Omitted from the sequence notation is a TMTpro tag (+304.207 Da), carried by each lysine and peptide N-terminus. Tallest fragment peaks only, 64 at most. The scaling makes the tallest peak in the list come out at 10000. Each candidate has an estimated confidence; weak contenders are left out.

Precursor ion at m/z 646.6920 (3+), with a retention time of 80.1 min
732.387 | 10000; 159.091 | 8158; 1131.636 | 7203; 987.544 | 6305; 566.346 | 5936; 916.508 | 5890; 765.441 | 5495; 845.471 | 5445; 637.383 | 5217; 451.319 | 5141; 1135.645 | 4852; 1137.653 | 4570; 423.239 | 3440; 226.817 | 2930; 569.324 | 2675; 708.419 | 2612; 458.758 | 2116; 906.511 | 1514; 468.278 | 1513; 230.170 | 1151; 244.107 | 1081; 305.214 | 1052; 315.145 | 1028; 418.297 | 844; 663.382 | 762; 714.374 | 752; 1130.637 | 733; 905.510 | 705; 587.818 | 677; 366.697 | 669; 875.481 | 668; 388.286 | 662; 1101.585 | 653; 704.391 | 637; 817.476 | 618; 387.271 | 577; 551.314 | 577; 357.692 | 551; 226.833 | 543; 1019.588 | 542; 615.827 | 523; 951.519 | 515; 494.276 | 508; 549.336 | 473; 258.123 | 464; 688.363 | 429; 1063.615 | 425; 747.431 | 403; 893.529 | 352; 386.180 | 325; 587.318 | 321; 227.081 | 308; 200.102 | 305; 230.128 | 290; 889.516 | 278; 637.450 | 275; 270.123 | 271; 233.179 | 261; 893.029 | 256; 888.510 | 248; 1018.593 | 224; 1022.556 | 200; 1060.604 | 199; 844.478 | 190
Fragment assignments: 451.319 (y1 +K), 566.346 (y2 +D), 637.383 (y3 +A), 708.419 (y4 +A), 765.441 (y5 +G), 951.519 (y6 +W), 1022.556 (y7 +A), 468.278 (b1 +Y), 569.324 (b2 +T), 732.387 (b3 +Y), 845.471 (b4 +L), 916.508 (b5 +A), 987.544 (b6 +A), 747.431 (y5-H2O), 551.314 (b2-H2O), 714.374 (b3-H2O), 704.391 (a3), 817.476 (a4), 888.510 (a5), 200.102 (int GAA), 230.128 (int AW-CO), 244.107 (int WG), 258.123 (int AW), 315.145 (int AWG), 386.180 (int AAWG), 159.091 (imm(W)), 305.214 (tag ion), 889.516 (a5 iso1)
Peptide: YTYLAAWGAADK (0.99)
Modified residues: only the fixed ones | Error: -0.1 ppm | Share of listed intensity explained: 64% | Cleavages seen: 11 of 11 | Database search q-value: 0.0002 | Precursor neutral mass: 1937.054 Da | Order not fixed by the main ion series: none
Probable second peptide in the scan: LMNLELVR/2 at m/z 646.39, with 387.271 (y3), 549.336 (b2), 663.382 (b3), 905.510 (b5), 1018.593 (b6)

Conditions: The sample was digested using trypsin. Measurements were performed with Orbitrap Fusion Lumos as the instrument.